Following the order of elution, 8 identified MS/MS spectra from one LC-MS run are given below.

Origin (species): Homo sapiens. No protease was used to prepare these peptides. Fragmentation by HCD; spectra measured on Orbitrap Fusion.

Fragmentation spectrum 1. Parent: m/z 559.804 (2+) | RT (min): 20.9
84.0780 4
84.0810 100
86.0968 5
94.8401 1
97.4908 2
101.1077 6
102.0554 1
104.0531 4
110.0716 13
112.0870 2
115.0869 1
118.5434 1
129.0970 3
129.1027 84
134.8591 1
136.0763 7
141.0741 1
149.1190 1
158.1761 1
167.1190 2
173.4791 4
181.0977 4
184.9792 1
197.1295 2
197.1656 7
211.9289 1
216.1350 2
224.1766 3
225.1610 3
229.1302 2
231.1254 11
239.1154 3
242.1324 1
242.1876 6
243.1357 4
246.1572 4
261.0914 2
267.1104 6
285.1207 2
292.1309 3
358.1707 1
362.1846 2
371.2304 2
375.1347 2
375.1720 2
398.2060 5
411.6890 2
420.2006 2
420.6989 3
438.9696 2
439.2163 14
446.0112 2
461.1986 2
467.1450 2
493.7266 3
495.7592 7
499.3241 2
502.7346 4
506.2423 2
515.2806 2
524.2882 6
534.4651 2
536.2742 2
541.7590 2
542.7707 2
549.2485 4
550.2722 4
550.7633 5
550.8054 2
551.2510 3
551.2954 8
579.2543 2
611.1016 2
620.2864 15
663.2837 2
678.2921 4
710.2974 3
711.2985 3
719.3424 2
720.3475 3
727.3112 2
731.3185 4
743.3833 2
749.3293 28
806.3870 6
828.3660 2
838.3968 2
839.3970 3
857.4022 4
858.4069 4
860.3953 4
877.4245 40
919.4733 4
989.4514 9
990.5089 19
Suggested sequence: KLKENMERA
Match probability: 99%
Modifications: none; Calculated monoisotopic mass: 1117.5914 Da; Observed mass: 1117.593 Da
Fragment assignments:
- immonium K-NH3, 84.08
- immonium L/I, 86.10
- a1, 101.11
- immonium E, 102.06
- immonium M, 104.05
- immonium R-NH3, 112.09
- b2-H2O, 224.18
- b2-NH3, 225.16
- y2-NH3, 229.13
- b2, 242.19
- y2, 246.16
- y3-NH3, 358.17
- LKE internal, 371.23
- ENM internal, 375.13
- y6^2, 375.17
- y7^2, 439.22
- y8^2, 495.76
- b4, 499.32
- y4, 506.24
- b8^2, 515.28
- parent-H2O^2, 550.81
- parent-NH3^2, 551.30
- y5, 620.29
- y6-H2O, 731.32
- y6, 749.33
- y7-NH3, 860.40
- y7, 877.42
- y8, 990.51

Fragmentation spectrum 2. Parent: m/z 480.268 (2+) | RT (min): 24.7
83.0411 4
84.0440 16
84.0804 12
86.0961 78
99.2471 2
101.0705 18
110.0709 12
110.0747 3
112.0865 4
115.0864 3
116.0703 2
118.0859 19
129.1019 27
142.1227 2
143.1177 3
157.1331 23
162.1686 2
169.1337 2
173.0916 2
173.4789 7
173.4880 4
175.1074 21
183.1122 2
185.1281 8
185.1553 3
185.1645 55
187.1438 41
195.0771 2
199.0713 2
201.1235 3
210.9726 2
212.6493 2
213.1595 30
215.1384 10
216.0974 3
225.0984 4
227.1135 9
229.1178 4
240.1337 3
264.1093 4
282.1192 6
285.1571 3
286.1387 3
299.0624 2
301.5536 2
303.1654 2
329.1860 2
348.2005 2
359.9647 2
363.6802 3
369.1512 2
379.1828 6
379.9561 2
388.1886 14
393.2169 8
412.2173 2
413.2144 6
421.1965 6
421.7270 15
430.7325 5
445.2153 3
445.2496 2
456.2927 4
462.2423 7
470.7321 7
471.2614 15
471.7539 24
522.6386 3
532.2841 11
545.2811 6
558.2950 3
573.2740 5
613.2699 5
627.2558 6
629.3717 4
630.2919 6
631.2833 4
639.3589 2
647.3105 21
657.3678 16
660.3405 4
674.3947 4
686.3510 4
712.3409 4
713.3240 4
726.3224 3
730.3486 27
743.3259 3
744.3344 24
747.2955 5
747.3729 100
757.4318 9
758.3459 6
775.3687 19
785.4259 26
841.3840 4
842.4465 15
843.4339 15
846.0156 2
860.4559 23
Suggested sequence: VLSRSNQGV
Match probability: 99%
Modifications: none; Calculated monoisotopic mass: 958.5196 Da; Observed mass: 958.521 Da
Fragment assignments:
- immonium Q-NH3, 84.04
- immonium L/I, 86.10
- immonium Q, 101.07
- immonium R-NH3, 112.09
- y1, 118.09
- y2, 175.11
- LS-H2O internal, 183.11
- a2, 185.16
- LS internal, 201.12
- b2, 213.16
- y3-H2O, 285.16
- y3-NH3, 286.14
- y3, 303.17
- b6^2, 329.19
- b7^2, 393.22
- b8-NH3^2, 413.21
- b8^2, 421.73
- y8^2, 430.73
- SRSN internal, 445.22
- b4, 456.29
- parent-H2O^2, 471.26
- parent-NH3^2, 471.75
- a6, 629.37
- b6-H2O, 639.36
- b6, 657.37
- y6, 660.34
- y7-NH3, 730.35
- y7, 747.37
- a7, 757.43
- b7, 785.43
- b8, 842.45
- y8-NH3, 843.43
- y8, 860.46
Another precursor seems to contribute: ALQDSNRGV/2 at m/z 480.25, with b2 185.13, y4 445.25, y5 532.28, y6 647.31, y7 775.37

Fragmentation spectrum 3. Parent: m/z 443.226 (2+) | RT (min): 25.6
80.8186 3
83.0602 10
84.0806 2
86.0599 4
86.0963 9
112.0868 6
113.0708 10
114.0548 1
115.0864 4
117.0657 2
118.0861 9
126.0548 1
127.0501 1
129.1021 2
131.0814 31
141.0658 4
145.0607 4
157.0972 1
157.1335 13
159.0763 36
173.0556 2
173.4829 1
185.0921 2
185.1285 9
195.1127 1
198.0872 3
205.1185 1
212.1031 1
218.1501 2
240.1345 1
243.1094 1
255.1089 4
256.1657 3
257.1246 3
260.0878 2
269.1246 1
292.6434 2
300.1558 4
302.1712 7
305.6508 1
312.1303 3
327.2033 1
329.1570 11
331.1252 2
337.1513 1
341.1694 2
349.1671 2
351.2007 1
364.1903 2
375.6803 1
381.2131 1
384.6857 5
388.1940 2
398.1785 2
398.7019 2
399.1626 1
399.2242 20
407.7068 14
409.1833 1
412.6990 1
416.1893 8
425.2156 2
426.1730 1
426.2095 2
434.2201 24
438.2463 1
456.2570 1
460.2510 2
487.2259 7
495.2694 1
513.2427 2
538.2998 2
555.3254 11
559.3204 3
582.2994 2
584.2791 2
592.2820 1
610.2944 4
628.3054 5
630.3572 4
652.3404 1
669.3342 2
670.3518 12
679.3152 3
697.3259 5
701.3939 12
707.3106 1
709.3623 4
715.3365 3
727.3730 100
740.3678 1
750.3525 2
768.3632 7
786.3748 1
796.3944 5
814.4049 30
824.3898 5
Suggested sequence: ASGDRPPSV
Match probability: 99%
Modifications: none; Calculated monoisotopic mass: 884.4352 Da; Observed mass: 884.437 Da
Fragment assignments:
- immonium R-NH3, 112.09
- SG-CO internal, 117.07
- y1, 118.09
- SG-H2O internal, 127.05
- a2, 131.08
- b2-H2O, 141.07
- SG internal, 145.06
- PS-CO internal, 157.10
- b2, 159.08
- GD internal, 173.06
- PS internal, 185.09
- PP internal, 195.11
- b3-H2O, 198.09
- y2, 205.12
- SGD internal, 260.09
- b6^2, 292.64
- y3, 302.17
- GDR internal, 329.16
- b4, 331.13
- b7^2, 341.17
- y7^2, 364.19
- b8-H2O^2, 375.68
- y4-H2O, 381.21
- b8^2, 384.69
- y8-H2O^2, 398.70
- y4, 399.22
- y8^2, 407.71
- SGDR internal, 416.19
- GDRP internal, 426.21
- parent-H2O^2, 434.22
- RPPS internal, 438.25
- b5, 487.23
- y5-NH3, 538.30
- y5, 555.33
- b6, 584.28
- y6-H2O, 652.34
- y6, 670.35
- y7-H2O, 709.36
- y7, 727.37
- a8, 740.37
- b8-H2O, 750.35
- b8, 768.36
- y8-H2O, 796.39
- y8, 814.40

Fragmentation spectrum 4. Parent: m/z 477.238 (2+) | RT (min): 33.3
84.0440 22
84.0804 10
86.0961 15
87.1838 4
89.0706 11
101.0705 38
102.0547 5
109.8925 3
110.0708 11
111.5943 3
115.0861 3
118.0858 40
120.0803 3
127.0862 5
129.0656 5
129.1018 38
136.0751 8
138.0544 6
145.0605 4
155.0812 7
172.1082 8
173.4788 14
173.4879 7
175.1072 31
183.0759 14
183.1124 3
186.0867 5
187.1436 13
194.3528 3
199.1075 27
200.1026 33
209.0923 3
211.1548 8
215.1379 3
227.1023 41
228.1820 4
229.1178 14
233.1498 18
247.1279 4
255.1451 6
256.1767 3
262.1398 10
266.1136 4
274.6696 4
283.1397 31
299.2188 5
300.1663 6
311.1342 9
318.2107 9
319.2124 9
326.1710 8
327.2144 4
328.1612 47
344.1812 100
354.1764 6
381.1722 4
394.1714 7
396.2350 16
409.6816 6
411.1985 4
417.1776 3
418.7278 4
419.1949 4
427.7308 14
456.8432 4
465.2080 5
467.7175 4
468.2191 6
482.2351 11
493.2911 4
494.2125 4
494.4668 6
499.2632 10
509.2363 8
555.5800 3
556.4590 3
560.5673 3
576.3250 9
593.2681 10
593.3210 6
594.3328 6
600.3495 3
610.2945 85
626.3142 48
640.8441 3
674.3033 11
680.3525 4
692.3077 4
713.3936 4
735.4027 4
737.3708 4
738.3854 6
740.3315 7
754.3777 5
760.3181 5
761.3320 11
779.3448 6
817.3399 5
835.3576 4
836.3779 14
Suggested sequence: AQQPGQPEV
Match probability: 99%
Modifications: none; Calculated monoisotopic mass: 952.4614 Da; Observed mass: 952.461 Da
Fragment assignments:
- immonium E-H2O, 84.04
- immonium Q, 101.07
- immonium E, 102.05
- y1, 118.09
- a2, 172.11
- b2-NH3, 183.08
- b2, 200.10
- y2-H2O, 229.12
- y2, 247.13
- QPG internal, 283.14
- a3, 300.17
- b3-NH3, 311.13
- y3-H2O, 326.17
- b3, 328.16
- y3, 344.18
- QQP internal, 354.18
- QQPG internal, 411.20
- b5-NH3, 465.21
- b5, 482.24
- PGQPE internal, 509.24
- b6-NH3, 593.27
- b6, 610.29
- y6, 626.31
- y7, 754.38

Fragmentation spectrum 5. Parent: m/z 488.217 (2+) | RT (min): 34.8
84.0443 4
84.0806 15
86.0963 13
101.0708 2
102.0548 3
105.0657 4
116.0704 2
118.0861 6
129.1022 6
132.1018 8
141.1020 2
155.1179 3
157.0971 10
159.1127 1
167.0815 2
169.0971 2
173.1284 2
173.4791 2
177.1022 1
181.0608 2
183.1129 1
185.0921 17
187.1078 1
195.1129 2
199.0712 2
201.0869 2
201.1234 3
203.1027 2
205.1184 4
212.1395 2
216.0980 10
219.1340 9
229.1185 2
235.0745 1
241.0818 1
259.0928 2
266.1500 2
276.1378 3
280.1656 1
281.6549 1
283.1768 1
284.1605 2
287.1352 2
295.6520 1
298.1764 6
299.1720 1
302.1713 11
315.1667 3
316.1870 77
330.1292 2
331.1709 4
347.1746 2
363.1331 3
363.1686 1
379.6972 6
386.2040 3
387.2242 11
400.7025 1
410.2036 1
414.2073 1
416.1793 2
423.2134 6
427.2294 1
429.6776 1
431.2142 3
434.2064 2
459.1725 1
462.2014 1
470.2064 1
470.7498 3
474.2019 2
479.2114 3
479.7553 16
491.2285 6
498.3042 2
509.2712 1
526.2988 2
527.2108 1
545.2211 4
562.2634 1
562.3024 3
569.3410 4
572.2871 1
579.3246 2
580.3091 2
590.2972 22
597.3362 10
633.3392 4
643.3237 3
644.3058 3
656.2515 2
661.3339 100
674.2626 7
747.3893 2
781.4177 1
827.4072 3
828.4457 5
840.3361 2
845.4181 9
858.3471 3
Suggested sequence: SQAEEEPSV
Match probability: 90%
Modifications: none; Calculated monoisotopic mass: 974.4193 Da; Observed mass: 974.419 Da
Fragment assignments:
- immonium E-H2O, 84.04
- immonium Q, 101.07
- immonium E, 102.05
- y1, 118.09
- y2-H2O, 187.11
- b2-NH3, 199.07
- y2, 205.12
- b2, 216.10
- y3-H2O, 284.16
- b3, 287.14
- y3, 302.17
- b4, 416.18
- y4, 431.21
- parent-H2O^2, 479.21
- b5-H2O, 527.21
- b5, 545.22
- b6-H2O, 656.25
- b6, 674.26
- b8-H2O, 840.34
- b8, 858.35

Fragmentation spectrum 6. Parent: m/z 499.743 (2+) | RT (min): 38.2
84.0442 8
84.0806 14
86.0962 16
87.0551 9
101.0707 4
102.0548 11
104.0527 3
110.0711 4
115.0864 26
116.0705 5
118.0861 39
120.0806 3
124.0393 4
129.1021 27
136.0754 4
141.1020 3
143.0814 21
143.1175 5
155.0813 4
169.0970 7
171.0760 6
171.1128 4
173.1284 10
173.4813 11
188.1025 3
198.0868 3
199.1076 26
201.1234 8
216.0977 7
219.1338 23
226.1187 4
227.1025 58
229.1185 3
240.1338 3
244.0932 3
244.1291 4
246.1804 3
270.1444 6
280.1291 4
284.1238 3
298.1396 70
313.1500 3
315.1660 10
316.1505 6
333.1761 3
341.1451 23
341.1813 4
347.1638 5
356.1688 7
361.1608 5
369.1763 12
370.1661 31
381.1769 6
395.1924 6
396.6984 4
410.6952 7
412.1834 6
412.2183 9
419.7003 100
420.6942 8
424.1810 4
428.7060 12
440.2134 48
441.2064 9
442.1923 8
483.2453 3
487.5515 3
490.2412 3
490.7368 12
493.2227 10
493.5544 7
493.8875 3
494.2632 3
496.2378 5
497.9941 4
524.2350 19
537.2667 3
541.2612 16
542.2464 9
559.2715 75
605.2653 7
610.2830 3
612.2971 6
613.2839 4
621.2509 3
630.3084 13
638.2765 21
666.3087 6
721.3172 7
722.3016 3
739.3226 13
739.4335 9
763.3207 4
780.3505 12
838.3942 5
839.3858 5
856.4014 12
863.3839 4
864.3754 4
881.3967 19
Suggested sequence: AAPEAPENTV
Match probability: 99%
Modifications: none; Calculated monoisotopic mass: 997.4716 Da; Observed mass: 997.471 Da
Fragment assignments:
- immonium E-H2O, 84.04
- immonium N, 87.06
- immonium E, 102.05
- a2, 115.09
- y1, 118.09
- b2, 143.08
- y2-H2O, 201.12
- y2, 219.13
- b3, 240.13
- APE-H2O internal, 280.13
- APE internal, 298.14
- y3-H2O, 315.17
- y3-NH3, 316.15
- y3, 333.18
- PEN internal, 341.15
- a4, 341.18
- b4, 369.18
- PEAP internal, 395.19
- APEN internal, 412.18
- a5, 412.22
- b5, 440.21
- PENT internal, 442.19
- parent-H2O^2, 490.74
- PEAPE internal, 524.24
- b6, 537.27
- y5-H2O, 541.26
- y5-NH3, 542.25
- y5, 559.27
- y6-H2O, 612.30
- y6-NH3, 613.28
- y6, 630.31
- PEAPEN internal, 638.28
- b7, 666.31
- b8-NH3, 763.32
- b8, 780.35
- y8-H2O, 838.39
- y8, 856.40
- b9-H2O, 863.38
- b9-NH3, 864.38
- b9, 881.40

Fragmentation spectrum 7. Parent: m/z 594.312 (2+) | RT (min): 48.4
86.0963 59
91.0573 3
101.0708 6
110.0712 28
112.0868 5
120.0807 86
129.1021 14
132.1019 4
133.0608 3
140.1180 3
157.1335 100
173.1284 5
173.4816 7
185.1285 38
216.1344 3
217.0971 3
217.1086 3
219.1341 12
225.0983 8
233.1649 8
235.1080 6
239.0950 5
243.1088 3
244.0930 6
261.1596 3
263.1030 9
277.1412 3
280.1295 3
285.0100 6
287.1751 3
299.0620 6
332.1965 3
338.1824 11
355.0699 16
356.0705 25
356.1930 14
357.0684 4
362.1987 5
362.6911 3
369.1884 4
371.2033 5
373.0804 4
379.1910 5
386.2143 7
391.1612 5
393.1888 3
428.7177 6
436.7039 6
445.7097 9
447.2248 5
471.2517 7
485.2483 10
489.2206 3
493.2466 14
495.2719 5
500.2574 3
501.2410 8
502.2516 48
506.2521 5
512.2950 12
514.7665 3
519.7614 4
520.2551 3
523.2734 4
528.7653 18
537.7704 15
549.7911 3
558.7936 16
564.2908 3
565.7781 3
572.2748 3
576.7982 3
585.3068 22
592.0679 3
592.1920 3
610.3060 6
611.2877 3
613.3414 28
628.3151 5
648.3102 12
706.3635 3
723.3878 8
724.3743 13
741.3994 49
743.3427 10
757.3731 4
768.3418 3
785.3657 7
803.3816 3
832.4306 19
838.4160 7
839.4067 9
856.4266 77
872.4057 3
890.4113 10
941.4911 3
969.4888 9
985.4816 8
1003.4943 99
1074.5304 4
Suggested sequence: ALFDQTRHSL
Match probability: 99%
Modifications: none; Calculated monoisotopic mass: 1186.6095 Da; Observed mass: 1186.609 Da
Fragment assignments:
- immonium L/I, 86.10
- immonium Q, 101.07
- immonium H, 110.07
- immonium R-NH3, 112.09
- immonium F, 120.08
- y1, 132.10
- a2, 157.13
- b2, 185.13
- y2, 219.13
- HS internal, 225.10
- LF-CO internal, 233.16
- FD-CO internal, 235.11
- DQ internal, 244.09
- LF internal, 261.16
- FD internal, 263.10
- b3, 332.20
- y3-H2O, 338.18
- y3, 356.19
- y6-H2O^2, 362.20
- y6-NH3^2, 362.69
- y6^2, 371.20
- QTR internal, 386.21
- FDQ internal, 391.16
- y7^2, 428.72
- b4, 447.22
- b8^2, 485.25
- y8-H2O^2, 493.25
- y4-NH3, 495.27
- DQTR internal, 501.24
- y8^2, 502.25
- y4, 512.30
- b9-H2O^2, 519.76
- b9-NH3^2, 520.26
- QTRH internal, 523.27
- b9^2, 528.77
- y9-H2O^2, 549.79
- y9^2, 558.79
- parent-H2O^2, 585.31
- y5, 613.34
- y6-H2O, 723.39
- y6-NH3, 724.37
- y6, 741.40
- b7, 832.43
- y7-H2O, 838.42
- y7-NH3, 839.41
- y7, 856.43
- a8, 941.49
- b8, 969.49
- y8-H2O, 985.48
- y8, 1003.49

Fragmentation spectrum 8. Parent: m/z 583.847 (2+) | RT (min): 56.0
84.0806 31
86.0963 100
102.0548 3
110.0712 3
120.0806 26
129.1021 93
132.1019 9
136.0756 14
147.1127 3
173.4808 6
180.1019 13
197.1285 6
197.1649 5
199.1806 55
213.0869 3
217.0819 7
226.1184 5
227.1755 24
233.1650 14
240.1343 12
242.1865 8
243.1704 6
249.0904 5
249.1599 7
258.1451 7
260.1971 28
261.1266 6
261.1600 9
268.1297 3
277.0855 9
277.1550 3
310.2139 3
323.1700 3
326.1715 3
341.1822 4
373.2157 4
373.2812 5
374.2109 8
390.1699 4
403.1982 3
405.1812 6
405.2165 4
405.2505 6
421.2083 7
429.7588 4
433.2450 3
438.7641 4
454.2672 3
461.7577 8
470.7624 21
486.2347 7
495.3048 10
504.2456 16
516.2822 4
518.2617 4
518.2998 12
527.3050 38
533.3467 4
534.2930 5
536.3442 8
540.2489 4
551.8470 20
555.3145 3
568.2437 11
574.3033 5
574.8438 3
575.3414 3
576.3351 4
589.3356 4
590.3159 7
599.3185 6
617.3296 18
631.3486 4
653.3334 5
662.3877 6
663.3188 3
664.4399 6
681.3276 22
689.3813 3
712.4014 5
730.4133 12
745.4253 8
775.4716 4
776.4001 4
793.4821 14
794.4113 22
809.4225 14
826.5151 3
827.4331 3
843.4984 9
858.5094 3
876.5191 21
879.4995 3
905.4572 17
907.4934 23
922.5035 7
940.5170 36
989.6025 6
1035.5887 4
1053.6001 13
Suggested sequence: ILM[+15.9949]EKYLKL
Match probability: 99%
Modifications: oxidation on M3; Calculated monoisotopic mass: 1165.6781 Da; Observed mass: 1165.679 Da
Fragment assignments:
- immonium K-NH3, 84.08
- immonium L/I, 86.10
- immonium E, 102.05
- y1, 132.10
- immonium Y, 136.08
- a2, 199.18
- b2, 227.18
- EK-H2O internal, 240.13
- y2-H2O, 242.19
- y2-NH3, 243.17
- M[+15.9949]E-CO internal, 249.09
- YL-CO internal, 249.16
- EK internal, 258.15
- y2, 260.20
- LM[+15.9949] internal, 261.13
- M[+15.9949]E internal, 277.09
- YL internal, 277.16
- b3-CH4SO, 310.21
- y3, 373.28
- b3, 374.21
- LM[+15.9949]E internal, 390.17
- EKY-H2O internal, 403.20
- M[+15.9949]EK internal, 405.18
- KYL internal, 405.25
- EKY internal, 421.21
- y7-CH4SO^2, 438.76
- y7-H2O^2, 461.76
- y7^2, 470.76
- y8-CH4SO^2, 495.30
- LM[+15.9949]EK internal, 518.26
- b8^2, 518.30
- y8^2, 527.31
- KYLK internal, 533.35
- EKYL internal, 534.29
- y4, 536.34
- parent-CH4SO^2, 551.85
- M[+15.9949]EKY internal, 568.24
- parent-H2O^2, 574.84
- parent-H2O^2 M+1, 575.34
- b5, 631.35
- y5, 664.44
- b6-CH4SO, 730.41
- y6-H2O, 775.47
- b6-H2O, 776.40
- y6, 793.48
- b6, 794.41
- b7-CH4SO, 843.50
- y7-CH4SO, 876.52
- a7, 879.50
- b7, 907.49
- y7-H2O, 922.50
- y7, 940.52
- y8-CH4SO, 989.60
- b8, 1035.59
- y8, 1053.60